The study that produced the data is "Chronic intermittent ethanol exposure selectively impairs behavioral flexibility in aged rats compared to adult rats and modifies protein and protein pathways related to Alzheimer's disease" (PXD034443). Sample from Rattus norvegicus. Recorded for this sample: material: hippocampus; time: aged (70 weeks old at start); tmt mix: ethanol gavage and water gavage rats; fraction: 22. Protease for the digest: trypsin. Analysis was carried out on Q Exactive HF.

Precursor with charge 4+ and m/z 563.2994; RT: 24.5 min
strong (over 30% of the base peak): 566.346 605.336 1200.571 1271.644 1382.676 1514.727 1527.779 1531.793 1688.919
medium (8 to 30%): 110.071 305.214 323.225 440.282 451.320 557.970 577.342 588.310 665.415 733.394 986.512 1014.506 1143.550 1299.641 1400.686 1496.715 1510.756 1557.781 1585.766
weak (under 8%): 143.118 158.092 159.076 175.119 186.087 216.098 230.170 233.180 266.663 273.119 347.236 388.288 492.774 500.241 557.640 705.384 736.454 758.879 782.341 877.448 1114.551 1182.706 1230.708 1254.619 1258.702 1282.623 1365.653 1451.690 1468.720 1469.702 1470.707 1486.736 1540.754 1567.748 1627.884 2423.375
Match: [TMTpro]-YHQSGHEGVTNAVDK[TMTpro], probability 0.99
Molecular formula: C85[13C]14H154N24[15N]4O31
Theoretical neutral mass: 2249.1686 Da
Matched intensity: 64%
Bond coverage: 12 of 14
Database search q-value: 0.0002
Protein match: CD151 antigen (Cd151, Q9QZA6)
Position in protein: 134-148
Peak annotations: 110.071 [Imm-H]; 158.092 [int(NA-CO)]; 186.087 [int(NA)]; 216.098 [int(QS)]; 273.119 [int(QSG)]; 305.214 [whole tag]; 440.282 [a1]; 451.320 [y1]; 566.346 [y2]; 577.342 [a2]; 605.336 [b2]; 665.415 [y3]; 733.394 [b3]; 736.454 [y4]; 877.448 [b5]; 986.512 [a6]; 1014.506 [b6]; 1143.550 [b7]; 1200.571 [b8]; 1271.644 [a9]; 1282.623 [b9-NH3]; 1299.641 [b9]; 1382.676 [b10-H2O]; 1400.686 [b10]; 1486.736 [a11]; 1496.715 [b11-H2O]; 1514.727 [b11]; 1557.781 [a12]; 1567.748 [b12-H2O]; 1585.766 [b12]